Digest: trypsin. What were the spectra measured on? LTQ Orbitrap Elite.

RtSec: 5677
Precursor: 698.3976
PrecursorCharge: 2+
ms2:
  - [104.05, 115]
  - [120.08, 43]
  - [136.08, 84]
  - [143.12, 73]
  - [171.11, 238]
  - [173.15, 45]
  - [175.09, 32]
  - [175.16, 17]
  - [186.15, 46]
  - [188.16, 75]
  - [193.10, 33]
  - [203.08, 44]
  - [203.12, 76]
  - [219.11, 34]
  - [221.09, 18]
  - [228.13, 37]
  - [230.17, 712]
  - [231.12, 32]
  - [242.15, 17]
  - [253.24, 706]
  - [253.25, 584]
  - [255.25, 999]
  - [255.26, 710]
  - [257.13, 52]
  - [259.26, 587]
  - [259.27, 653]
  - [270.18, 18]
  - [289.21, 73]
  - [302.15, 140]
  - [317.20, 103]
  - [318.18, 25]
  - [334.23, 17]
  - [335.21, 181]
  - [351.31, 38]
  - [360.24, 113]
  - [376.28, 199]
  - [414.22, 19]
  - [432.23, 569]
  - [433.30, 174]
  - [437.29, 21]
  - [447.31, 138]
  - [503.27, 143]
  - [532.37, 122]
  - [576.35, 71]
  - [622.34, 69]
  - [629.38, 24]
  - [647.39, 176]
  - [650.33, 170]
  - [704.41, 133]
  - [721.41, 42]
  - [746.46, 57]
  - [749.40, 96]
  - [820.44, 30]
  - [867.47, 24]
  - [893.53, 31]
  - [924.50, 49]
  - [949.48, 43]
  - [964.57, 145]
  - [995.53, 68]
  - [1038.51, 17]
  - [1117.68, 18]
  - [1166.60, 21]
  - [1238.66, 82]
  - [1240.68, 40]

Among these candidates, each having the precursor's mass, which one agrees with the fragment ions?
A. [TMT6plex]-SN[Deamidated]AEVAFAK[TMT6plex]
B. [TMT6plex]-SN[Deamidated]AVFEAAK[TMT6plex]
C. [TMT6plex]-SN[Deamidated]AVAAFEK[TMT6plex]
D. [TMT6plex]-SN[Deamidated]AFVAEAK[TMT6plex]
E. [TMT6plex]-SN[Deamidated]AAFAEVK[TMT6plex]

D
Count of matched b and y ions: 8 for A, 10 for B, 6 for C, 14 for D and 6 for E.

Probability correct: 0.99
Fragment ions:
imm(F)	120.08
cleaved tag	230.17
a1	289.21
b1	317.20
internal AFV	318.18
y1	376.28
b2-H2O	414.22
b2	432.23
y2	447.31
b3	503.27
y3	576.35
a4	622.34
y4-H2O	629.38
y4	647.39
b4	650.33
a5	721.41
y5	746.46
b5	749.40
b6	820.44
y6	893.53
b7	949.48
y7	964.57